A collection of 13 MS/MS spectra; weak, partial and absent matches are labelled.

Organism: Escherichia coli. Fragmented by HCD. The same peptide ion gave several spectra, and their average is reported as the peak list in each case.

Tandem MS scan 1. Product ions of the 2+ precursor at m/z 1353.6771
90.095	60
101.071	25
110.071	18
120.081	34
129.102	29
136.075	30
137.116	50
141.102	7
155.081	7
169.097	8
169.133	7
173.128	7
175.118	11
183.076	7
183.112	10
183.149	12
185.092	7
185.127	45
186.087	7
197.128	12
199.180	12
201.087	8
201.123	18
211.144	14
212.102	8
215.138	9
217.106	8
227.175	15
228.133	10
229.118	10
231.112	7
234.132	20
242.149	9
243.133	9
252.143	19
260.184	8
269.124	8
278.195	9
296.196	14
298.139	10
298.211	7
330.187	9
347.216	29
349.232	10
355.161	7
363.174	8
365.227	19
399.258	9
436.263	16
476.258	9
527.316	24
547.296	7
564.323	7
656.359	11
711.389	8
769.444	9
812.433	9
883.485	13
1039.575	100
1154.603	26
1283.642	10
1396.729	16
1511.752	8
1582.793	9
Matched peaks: y1 +R at 175.118, imm Q at 101.071, imm F at 120.081
Ranked matches:
* DK[Deamidated]LAQ[Deamidated]FTSLQADLEN[Deamidated]GVNLEQTIR	10%
* DK[Deamidated]LAQFTSLQADLEN[Deamidated]GVNLEQ[Deamidated]TIR	10%
* DK[Deamidated]LAQFTSLQ[Deamidated]ADLEN[Deamidated]GVNLEQTIR	10%
* DK[Deamidated]LAQFTSLQADLEN[Deamidated]GVN[Deamidated]LEQTIR	5%
The fragments leave the site open.

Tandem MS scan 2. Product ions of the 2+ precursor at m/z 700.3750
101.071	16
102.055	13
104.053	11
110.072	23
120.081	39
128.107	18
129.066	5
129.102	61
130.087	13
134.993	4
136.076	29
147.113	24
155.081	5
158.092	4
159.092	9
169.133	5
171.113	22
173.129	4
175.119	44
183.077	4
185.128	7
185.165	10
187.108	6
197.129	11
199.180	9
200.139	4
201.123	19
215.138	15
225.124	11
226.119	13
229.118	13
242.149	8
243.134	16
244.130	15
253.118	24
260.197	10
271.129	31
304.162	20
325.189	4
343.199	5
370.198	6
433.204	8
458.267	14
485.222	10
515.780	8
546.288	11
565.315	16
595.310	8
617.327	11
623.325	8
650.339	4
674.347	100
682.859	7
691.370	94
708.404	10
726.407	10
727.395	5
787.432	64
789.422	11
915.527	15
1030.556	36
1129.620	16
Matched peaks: y1 +R at 175.119, y2 +E at 304.162, y3 +E at 433.204, y4 +L at 546.288, y5 +A at 617.327, y6 +G at 674.347, y7 +L at 787.432, y8 +K at 915.527, y8 2+ at 458.267, y9 +D at 1030.556, y9 2+ at 515.780, y10 +V at 1129.620, y10 2+ at 565.315, b2 +[Acetyl]-LD at 271.129, b3 +V at 370.198, b4 +D at 485.222, b6 +KL at 726.407, y1-NH3 at 158.092, b2-H2O at 253.118, b5-H2O at 595.310, a1 at 128.107, a2 at 243.134, parent-H2O 2+ at 691.370, int. GA-CO at 101.071, int. GA at 129.066, int. LG at 171.113, int. AL at 185.128, int. LGA at 242.149, int. DK at 244.130, int. VDK at 343.199, imm E at 102.055
Ranked matches:
* [Acetyl]-LDVDKLGALEER	99%

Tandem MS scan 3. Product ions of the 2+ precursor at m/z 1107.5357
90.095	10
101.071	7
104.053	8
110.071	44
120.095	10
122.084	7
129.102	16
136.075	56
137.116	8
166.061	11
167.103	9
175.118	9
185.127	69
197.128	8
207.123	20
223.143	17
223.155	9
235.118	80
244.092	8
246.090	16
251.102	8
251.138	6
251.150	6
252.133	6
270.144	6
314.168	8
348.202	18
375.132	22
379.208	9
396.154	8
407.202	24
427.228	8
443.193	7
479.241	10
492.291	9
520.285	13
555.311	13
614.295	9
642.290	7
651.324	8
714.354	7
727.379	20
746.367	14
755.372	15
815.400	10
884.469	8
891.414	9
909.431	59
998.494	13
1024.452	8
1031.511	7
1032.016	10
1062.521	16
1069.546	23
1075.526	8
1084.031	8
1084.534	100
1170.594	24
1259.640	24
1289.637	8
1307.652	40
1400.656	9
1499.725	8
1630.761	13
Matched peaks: b2 +MN at 246.090, b3 +E at 375.132, b11 2+ at 642.290, y5-NH3 at 714.354, imm Q at 101.071, imm M at 104.053, imm H at 110.071
Ranked matches:
* MNELM[Carbamidomethyl]ALHTGQSLEQIER[Carbamidomethyl]	45%
* NEVEIIGWMTERYGDFVR	15%
* MNELMALH[Carbamidomethyl]TGQSLEQIER[Carbamidomethyl]	10%

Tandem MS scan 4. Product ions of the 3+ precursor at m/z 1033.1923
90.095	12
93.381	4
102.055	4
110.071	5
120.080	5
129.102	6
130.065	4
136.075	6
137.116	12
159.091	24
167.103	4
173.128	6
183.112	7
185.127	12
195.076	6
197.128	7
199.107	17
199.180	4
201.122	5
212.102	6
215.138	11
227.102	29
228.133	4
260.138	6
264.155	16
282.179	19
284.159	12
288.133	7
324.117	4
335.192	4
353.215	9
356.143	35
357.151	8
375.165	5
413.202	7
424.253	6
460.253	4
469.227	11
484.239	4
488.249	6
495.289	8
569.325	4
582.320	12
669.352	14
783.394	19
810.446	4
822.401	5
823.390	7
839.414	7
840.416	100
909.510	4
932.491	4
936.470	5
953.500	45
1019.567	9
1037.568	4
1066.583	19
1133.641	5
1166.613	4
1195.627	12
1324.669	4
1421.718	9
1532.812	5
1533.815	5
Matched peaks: b2 +IS at 201.122, b4 +TW at 488.249, y15-NH3 2+ at 783.394, y16-H2O 2+ at 839.414, b2-H2O at 183.112, b3-H2O at 284.159, a2 at 173.128, a4 at 460.253, imm E at 102.055, imm W at 159.091
Ranked matches:
* ISTWLELM[Carbamidomethyl]KADGINPEELLGNSSAAAPR[Carbamidomethyl]	25%
* ISTWLELMK[Carbamidomethyl]ADGINPEELLGNSSAAAPR[Carbamidomethyl]	20%
The fragments leave the site open.

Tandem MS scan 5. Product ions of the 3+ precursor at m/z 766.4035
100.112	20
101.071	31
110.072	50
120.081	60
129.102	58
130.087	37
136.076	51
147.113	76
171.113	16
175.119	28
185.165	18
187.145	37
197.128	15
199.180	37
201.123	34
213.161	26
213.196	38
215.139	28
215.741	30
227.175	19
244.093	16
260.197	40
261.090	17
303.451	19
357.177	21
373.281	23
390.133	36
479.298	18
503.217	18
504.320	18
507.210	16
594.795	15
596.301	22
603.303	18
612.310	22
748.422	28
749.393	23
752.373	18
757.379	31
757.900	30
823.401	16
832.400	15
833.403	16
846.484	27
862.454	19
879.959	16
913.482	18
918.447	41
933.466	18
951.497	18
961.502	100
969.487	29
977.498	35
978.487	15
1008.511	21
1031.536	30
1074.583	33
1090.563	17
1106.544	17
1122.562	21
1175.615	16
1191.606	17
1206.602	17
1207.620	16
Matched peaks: y1 +K at 147.113, y2 +I at 260.197, y3 +L at 373.281, y3 2+ at 187.145, y4 +M at 504.320, y7 +NDI at 846.484, y8 +D at 961.502, y9 +L at 1074.583, y10 +T at 1175.615, y17 2+ at 978.487, b2 +II at 227.175, b4 +T[Methyl]H at 479.298, b8 at 951.497, b9 +G at 1008.511, b10 +N at 1122.562, b11 2+ +T at 612.310, y1-H2O at 129.102, y1-NH3 at 130.087, y17-H2O 2+ at 969.487, b11-NH3 at 1206.602, b11-H2O 2+ at 603.303, b15-NH3 2+ at 832.400, a2 at 199.180, int. TL-H2O at 197.128, int. TL at 215.139, imm H at 110.072, imm F at 120.081, b11-NH3 iso1 at 1207.620
Ranked matches:
* IIT[Methyl]HPNFNGNTLDNDIMLIK	99%

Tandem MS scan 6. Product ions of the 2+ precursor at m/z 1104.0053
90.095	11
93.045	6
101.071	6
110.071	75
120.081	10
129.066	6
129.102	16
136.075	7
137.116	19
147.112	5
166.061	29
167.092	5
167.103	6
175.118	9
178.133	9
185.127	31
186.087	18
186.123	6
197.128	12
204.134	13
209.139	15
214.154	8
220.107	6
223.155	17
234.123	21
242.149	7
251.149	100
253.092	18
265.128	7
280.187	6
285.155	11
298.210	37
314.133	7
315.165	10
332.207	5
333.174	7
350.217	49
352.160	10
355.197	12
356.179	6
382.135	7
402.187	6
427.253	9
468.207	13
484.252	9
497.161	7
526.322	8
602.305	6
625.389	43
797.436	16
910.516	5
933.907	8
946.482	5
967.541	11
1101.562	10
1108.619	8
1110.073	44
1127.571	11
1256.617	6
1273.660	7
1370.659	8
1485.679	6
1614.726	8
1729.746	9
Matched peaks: y1 +R at 175.118, b2 +LH at 251.149, b3 +V at 350.217, b5 +HD at 602.305, b3-H2O at 332.207, a2 at 223.155, int. VHD at 352.160, int. HDE at 382.135, int. HDEN[Deamidated] at 497.161, imm H at 110.071
Ranked matches:
* LHVHDEN[Deamidated]N[Deamidated]EC[Carbamidomethyl]GIGDVVEIR	60%

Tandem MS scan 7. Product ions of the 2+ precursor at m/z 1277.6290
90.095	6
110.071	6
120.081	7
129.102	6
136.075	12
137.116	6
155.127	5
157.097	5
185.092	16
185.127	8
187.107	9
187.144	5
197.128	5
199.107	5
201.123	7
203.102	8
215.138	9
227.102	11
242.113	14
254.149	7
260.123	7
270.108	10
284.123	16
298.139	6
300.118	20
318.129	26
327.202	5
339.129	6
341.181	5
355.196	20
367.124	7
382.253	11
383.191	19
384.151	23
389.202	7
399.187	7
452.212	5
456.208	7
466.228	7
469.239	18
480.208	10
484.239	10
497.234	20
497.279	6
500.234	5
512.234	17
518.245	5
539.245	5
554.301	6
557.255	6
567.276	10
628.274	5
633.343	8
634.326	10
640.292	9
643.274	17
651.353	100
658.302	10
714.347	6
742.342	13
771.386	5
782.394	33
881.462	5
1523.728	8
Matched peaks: y1 +K[Label:13C(6)15N(2)] at 155.127, y3 +NI at 382.253, y4 +D at 497.279, y5 +G at 554.301, y6 +P at 651.353, y7 +M at 782.394, y8 +V at 881.462, y14 at 1523.728, b2 +TT at 203.102, b3 +D at 318.129, b5 +VT at 518.245, y1-H2O at 137.116, y6-H2O at 633.343, y6-NH3 at 634.326, b2-H2O at 185.092, b3-H2O at 300.118, b4-H2O at 399.187, b5-H2O at 500.234, b6-H2O at 557.255, b7-H2O at 658.302, b8-H2O at 771.386, int. GV-CO at 129.102, int. GV at 157.097, int. TI-CO at 187.144, int. TI-H2O at 197.128, int. PE-CO at 199.107, int. VT at 201.123, int. TI at 215.138, int. PE at 227.102, int. TGT-H2O at 242.113, int. TGT at 260.123, int. PGD at 270.108, int. PEG at 284.123, int. PEGV at 383.191, int. PGDN at 384.151, int. PGDNI at 497.234, int. PEGVE at 512.234, int. PEGVEM at 643.274
Ranked matches:
* TTDVTGTIELPEGVEMVMPGDNIK[Label:13C(6)15N(2)]	90%

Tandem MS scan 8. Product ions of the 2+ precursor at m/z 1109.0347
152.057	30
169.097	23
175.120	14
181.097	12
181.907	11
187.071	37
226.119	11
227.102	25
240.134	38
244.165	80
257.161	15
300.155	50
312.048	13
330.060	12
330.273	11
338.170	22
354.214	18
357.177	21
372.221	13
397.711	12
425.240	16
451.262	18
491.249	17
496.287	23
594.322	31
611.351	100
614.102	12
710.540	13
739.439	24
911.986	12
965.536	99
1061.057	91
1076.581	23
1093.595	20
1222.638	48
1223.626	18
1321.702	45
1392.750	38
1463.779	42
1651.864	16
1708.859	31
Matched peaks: y2 +PK at 244.165, y3 +Q at 372.221, y6 +PAA at 611.351, y7 +K at 739.439, y9 +PE at 965.536, y10 +Q at 1093.595, y11 +E at 1222.638, y12 +V at 1321.702, y13 +A at 1392.750, y14 +A at 1463.779, y3-H2O at 354.214, y6-NH3 at 594.322, y10-NH3 at 1076.581, int. PA at 169.097, int. QP at 226.119, int. PE at 227.102, int. PAA at 240.134, int. AVE at 300.155, int. VEQ at 357.177, y11 iso1 at 1223.626
Ranked matches:
* GE[Phospho]ILGGM[Oxidation]AAVEQPEKPAAQPK	99%

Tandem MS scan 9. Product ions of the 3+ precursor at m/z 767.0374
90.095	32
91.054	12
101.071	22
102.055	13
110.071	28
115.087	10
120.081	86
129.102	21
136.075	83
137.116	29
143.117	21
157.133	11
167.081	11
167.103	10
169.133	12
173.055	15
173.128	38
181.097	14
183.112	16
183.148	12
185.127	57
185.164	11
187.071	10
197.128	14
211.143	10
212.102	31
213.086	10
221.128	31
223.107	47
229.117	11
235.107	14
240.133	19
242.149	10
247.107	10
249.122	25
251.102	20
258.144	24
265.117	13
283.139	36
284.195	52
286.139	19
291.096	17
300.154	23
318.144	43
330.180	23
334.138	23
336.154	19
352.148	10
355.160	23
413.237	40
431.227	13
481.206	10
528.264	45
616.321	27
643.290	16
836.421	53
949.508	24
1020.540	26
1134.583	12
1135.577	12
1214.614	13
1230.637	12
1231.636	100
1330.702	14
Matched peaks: b2 +DG at 173.055, b3 +I at 286.139, b4-H2O at 355.160, a3 at 258.144, imm E at 102.055, imm F at 120.081, imm Y at 136.075
Ranked matches:
* DGISYTF[Deamidated]SIVPNALGK[Deamidated]DDEVR[Deamidated]	50%
* DGISYTF[Deamidated]SIVPN[Deamidated]ALGK[Deamidated]DDEVR	10%
The fragments leave the site open.

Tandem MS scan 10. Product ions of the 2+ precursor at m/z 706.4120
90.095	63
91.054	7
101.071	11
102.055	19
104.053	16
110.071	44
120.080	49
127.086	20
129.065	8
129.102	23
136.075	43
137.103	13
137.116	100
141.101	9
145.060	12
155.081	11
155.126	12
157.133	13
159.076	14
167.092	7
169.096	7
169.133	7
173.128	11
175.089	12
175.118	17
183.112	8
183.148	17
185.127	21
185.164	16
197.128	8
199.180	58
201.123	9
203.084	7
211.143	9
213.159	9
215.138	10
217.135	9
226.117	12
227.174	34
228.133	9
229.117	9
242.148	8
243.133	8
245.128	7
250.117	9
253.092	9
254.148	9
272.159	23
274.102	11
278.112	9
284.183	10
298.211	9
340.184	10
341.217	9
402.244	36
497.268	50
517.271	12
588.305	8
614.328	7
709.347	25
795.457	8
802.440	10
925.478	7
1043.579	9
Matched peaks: y1 +K[Label:13C(6)15N(2)] at 155.126, y6 at 795.457, b2 +LI at 227.174, b3 +N at 341.217, y1-H2O at 137.116, y5-NH3 2+ at 340.184, a2 at 199.180, imm E at 102.055, imm F at 120.080, imm Y at 136.075
Ranked matches:
* LINYLVEEFK[Label:13C(6)15N(2)]K[Label:13C(6)15N(2)]	90%

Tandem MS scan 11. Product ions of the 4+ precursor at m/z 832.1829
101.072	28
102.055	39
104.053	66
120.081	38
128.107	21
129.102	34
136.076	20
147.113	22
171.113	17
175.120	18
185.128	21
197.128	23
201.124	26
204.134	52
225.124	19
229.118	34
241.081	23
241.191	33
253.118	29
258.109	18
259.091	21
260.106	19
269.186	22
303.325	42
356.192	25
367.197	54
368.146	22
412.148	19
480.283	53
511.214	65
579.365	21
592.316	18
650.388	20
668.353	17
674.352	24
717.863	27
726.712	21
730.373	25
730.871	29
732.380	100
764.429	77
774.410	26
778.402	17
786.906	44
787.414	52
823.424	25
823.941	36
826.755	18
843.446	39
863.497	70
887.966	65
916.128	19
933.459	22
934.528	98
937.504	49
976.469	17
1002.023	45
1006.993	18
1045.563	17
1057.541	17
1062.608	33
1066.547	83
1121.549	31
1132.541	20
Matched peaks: y1 +K at 147.113, y2 +G at 204.134, y3 +Y at 367.197, y4 +L at 480.283, y6 +AV at 650.388, y7 +N at 764.429, y8 +V at 863.497, y9 +A at 934.528, y1-H2O at 129.102, y10-NH3 at 1045.563, int. AVNA at 356.192, imm Q at 101.072, imm E at 102.055, imm M at 104.053, imm Y at 136.076
Ranked matches:
* IIT[Carbamyl]DNLKQEEHAIVQVEEMQAVNAVLYGK	90%

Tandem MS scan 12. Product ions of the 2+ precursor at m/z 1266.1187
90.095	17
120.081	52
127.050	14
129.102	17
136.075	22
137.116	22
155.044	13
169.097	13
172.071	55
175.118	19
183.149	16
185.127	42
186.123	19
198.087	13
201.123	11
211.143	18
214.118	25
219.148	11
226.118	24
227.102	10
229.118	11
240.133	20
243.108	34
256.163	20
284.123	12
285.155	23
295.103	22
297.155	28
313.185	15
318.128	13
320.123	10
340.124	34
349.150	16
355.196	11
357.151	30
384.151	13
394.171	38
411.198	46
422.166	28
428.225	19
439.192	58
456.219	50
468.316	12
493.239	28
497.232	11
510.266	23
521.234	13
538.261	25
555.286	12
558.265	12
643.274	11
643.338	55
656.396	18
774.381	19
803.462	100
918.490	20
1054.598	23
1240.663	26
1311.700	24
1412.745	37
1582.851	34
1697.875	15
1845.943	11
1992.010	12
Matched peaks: b2 +GN at 172.071, b3 +A at 243.108, b4 +N at 357.151, b5 +V at 456.219, b6 +V at 555.286, b2-NH3 at 155.044, b4-NH3 at 340.124, b5-NH3 at 439.192, b6-NH3 at 538.261, a5 at 428.225, int. ANV at 285.155, int. NVV at 313.185, imm F at 120.081
Ranked matches:
* GNANVVFF[Deamidated]DGITAGEK[Deamidated]DFSTLVAR[Deamidated]	60%

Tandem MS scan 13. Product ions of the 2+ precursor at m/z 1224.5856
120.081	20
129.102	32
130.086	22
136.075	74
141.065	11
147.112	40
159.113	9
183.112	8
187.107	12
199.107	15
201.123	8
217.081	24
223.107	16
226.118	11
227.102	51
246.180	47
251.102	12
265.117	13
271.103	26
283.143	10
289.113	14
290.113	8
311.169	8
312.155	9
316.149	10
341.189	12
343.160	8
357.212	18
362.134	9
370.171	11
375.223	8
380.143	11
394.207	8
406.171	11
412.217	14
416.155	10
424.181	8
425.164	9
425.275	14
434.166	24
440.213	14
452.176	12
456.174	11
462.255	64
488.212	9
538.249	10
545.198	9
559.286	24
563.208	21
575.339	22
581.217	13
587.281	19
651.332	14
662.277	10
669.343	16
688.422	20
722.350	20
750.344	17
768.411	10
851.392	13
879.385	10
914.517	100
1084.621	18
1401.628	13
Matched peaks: y1 +K at 147.112, y2 +V at 246.180, y3 +E at 375.223, y4 +S at 462.255, y5 +I at 575.339, y6 +L at 688.422, y8 +PE at 914.517, y10 +GL at 1084.621, b2 +VS at 187.107, y1-H2O at 129.102, y1-NH3 at 130.086, y3-H2O at 357.212, b3-H2O at 226.118, b5-H2O at 370.171, b7-H2O at 662.277, a2 at 159.113, int. IS-H2O at 183.112, int. PE-CO at 199.107, int. IS at 201.123, int. SE at 217.081, int. SY-CO at 223.107, int. PE at 227.102, int. SY at 251.102, int. SGGS at 289.113, int. SEV at 316.149, int. SYE-H2O at 362.134, int. SYE at 380.143, int. YEY at 456.174, int. PELISE at 669.343, imm F at 120.081, imm Y at 136.075
Ranked matches:
* VSGGSYEYFEGM[Carbamidomethyl]GLPELISEVK	80%
* VSGGSYEYFE[Carbamidomethyl]GMGLPELISEVK	10%
The fragments leave the site open.